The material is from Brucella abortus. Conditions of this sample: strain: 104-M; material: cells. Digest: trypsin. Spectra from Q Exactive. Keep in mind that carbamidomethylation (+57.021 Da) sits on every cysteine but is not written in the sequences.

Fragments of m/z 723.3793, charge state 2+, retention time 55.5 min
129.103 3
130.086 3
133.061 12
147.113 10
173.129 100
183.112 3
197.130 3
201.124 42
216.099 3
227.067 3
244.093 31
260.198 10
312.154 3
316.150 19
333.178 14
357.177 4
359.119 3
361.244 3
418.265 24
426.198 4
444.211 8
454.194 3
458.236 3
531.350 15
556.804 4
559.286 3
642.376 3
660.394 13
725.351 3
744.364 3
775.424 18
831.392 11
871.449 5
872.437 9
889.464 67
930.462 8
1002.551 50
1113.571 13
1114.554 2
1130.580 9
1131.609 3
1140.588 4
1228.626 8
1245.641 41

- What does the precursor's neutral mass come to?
  Multiplying (m/z − 1.00728) by 2 gives a neutral mass of 1444.744 Da.

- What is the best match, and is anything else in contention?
  SLDQLNDELGTLK
Certainty: 0.99

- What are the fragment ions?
  173.129 a2, 889.464 y8, 1002.551 y9, 201.124 b2, 1245.641 y11, 244.093 int(DQ), 418.265 y4, 316.150 b3, 775.424 y7, 531.350 y5, 660.394 y6, 1113.571 y10-NH3, 147.113 y1, 260.198 y2, 872.437 y8-NH3, 444.211 b4, 1228.626 y11-NH3, 871.449 y8-H2O, 426.198 b4-H2O, 357.177 int(LDQ), 556.804 y10-H2O 2+, 216.099 int(DQ-CO), 642.376 y6-H2O, 361.244 y3, 129.103 y1-H2O, 359.119 int(NDE), 183.112 b2-H2O, 130.086 y1-NH3

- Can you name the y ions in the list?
  y1, y2, y3, y4, y5, y6, y7, y8, y9 and y11.

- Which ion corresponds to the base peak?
  That peak, m/z 173.129, is a2: the first 2 residues (SL), charge 1+, minus CO.